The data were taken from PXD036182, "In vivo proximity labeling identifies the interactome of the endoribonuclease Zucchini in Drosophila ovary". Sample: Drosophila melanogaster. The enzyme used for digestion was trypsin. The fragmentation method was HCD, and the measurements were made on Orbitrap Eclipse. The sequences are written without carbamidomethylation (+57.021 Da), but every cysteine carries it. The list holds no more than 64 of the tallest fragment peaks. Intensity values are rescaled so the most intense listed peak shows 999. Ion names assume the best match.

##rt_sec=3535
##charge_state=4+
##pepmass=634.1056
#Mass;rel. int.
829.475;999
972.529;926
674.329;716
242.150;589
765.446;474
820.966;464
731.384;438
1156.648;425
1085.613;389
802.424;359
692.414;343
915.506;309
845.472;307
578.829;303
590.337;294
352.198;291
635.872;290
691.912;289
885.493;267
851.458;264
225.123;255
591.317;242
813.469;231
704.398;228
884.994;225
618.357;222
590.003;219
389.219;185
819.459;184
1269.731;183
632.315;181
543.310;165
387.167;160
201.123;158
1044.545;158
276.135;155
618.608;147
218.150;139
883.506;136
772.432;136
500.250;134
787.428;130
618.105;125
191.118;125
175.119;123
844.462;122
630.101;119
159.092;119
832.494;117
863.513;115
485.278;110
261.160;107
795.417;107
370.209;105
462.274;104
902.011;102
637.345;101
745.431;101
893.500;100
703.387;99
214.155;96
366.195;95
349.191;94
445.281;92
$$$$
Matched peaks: {"y2 +AK": 218.150, "y3 +M": 349.191, "y4 +L": 462.274, "y5 +E": 591.317, "y6 +I": 704.398, "y7 +K": 832.494, "y12^2+": 745.431, "y14^2+ +AE": 845.472, "y15^2+ +I": 902.011, "y19^3+": 772.432, "b5": 632.315, "b6 +V": 731.384, "b6^2+": 366.195, "b7 +I": 844.462, "b8 +A": 915.506, "b9 +E": 1044.545, "b13^2+": 787.428, "b14^2+ +Q": 851.458, "y2-NH3": 201.123, "y14-CH4SO^2+": 813.469, "y15-NH3^2+": 893.500, "a2": 191.118, "a6": 703.387, "p-CH4SO^4+": 618.105, "p-CH4SO^4+ iso1": 618.357, "p-CH4SO^4+ iso2": 618.608}
Candidate: AFERQVIAELRM[Oxidation]LQKIELMAK [99%]
Mods: oxidation on M12
Molecular formula: C112H193N31O31S2
Theoretical neutral mass: 2532.3920 Da
Error: +0.5 ppm
Backbone bonds with an ion: 13 of 20
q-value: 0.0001
Residues the ladder does not order: A1-F2, E3-Q5, L10-L13, A20-K21
Probable co-eluting peptide: IQQFLLAIGIKPECLR (3+, m/z 633.70): y1 175.119, b2 242.150, b3 370.209, y5 674.329, y6 802.424, y8 972.529, y9 1085.613, y10 1156.648, y11 1269.731